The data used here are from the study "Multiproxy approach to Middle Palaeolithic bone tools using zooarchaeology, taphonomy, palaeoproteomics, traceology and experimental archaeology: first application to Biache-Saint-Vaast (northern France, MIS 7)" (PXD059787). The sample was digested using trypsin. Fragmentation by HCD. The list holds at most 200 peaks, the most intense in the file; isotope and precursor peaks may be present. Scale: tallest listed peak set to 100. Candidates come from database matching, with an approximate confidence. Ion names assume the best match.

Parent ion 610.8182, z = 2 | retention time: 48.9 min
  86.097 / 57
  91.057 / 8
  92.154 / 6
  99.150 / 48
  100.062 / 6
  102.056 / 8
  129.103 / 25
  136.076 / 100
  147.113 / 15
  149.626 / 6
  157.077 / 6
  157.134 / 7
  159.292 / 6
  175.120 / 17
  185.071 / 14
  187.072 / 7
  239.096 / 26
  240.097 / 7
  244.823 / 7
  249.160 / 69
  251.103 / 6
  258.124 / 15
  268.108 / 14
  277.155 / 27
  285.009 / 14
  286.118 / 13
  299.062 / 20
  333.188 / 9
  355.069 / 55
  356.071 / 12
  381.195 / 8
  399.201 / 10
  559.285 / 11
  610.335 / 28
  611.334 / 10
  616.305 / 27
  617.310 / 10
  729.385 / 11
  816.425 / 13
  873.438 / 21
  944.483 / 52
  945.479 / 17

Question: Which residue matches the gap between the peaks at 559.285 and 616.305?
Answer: Observed difference: 57.020. Matching residue: glycine (G). Residue mass: 57.021.

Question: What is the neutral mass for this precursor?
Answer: The calculation (m/z − 1.00728) × 2 returns 1219.622 Da.

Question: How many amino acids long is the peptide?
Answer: Its length is 12 residues.

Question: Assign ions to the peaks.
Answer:
ion	m/z
y1+ +R	175.120
y3+ +GT	333.188
y5+ +PE	559.285
y6+ +G	616.305
y7+ +L	729.385
y8+ +S	816.425
y9+ +G	873.438
y10+ +A	944.483
b2+ +YL	277.155
a2+	249.160
internal-EG	187.072
imm. L/I	86.097
imm. E	102.056
imm. Y	136.076
y6+ isotope	617.310
y10+ isotope	945.479

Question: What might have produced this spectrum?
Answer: YLAGSLGPEGTR 99%

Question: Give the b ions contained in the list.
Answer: b2.

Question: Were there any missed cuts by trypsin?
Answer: Zero missed sites.

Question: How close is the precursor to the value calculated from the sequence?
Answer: The expected m/z is 610.8171, making the error +1.8 ppm.

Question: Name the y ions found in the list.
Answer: y1, y3, y5, y6, y7, y8, y9 and y10.